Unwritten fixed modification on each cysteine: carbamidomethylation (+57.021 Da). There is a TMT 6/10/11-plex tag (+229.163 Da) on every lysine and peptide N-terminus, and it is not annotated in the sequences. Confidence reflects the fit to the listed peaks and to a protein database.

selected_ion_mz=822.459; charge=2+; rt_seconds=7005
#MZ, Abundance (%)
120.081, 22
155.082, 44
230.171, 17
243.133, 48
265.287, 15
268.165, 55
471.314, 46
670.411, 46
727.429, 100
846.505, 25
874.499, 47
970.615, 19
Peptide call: QIAQGFPGLIEEL (probable, 90%)
Molecular formula: C73[13C]4H123N16[15N]O22
Share of listed intensity explained: 93%
Cleavages seen: 4 of 12
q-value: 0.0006
Protein: Uncharacterized protein si:ch211-14a17.10 isoform X1 (si:ch211-14a17.10, A0AC58HQF3)
Peptide ends: one end was not made by the enzyme
Residues whose order the peaks leave open: Q1-I2, A3-Q4, P7-L13
Annotation:
727.429  b5
268.165  internal PGL
243.133  y2-H2O
874.499  b6
471.314  b2
670.411  b4
155.082  internal PG
846.505  a6
120.081  imm F
230.171  whole tag

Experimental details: The sample is from Danio rerio. Conditions of this sample: material: liver; time: 21 days exposure. The proteins were cleaved with trypsin. Instrument used: Q Exactive.